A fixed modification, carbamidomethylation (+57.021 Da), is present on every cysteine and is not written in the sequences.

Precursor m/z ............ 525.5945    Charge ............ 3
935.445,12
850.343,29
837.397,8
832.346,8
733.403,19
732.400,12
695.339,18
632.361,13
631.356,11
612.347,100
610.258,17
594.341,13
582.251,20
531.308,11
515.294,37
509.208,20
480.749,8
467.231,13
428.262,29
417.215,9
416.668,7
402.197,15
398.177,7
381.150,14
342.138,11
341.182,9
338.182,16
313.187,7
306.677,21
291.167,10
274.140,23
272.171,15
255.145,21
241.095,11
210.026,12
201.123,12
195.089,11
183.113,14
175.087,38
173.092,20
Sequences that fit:
1. HGGEQTSH(+15.99)IPSGVPR - 75%
Precursor neutral mass: 1573.762 Da
Annotation:
| m/z | ion |
|---|---|
| 612.347 | y(6) |
| 515.294 | y(5) |
| 850.343 | b(8) |
| 428.262 | y(4) |
| 255.145 | y(2)-NH3 |
| 306.677 | y(6) 2+ |
| 509.208 | b(5) |
| 610.258 | b(6) |
| 272.171 | y(2) |
| 381.150 | b(4) |
| 594.341 | y(6)-H2O |
| 342.138 | internal-TSH(+15.99) |
| 195.089 | b(2) |
| 241.095 | internal-SH(+15.99) |
| 341.182 | internal-PSGV |
| 416.668 | b(8)-H2O 2+ |

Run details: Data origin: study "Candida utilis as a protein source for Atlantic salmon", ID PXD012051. Organism of origin: Salmo salar. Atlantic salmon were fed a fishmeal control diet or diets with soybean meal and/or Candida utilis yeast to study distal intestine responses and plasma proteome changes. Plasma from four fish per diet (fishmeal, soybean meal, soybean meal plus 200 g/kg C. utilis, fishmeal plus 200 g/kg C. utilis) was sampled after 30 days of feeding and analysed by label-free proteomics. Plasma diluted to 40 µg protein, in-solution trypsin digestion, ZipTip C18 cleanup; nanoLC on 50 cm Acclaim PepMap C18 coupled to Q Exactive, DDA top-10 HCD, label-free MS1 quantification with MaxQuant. Conditions of this sample: material: blood plasma. The sample was digested using trypsin. Spectra were acquired on Q Exactive.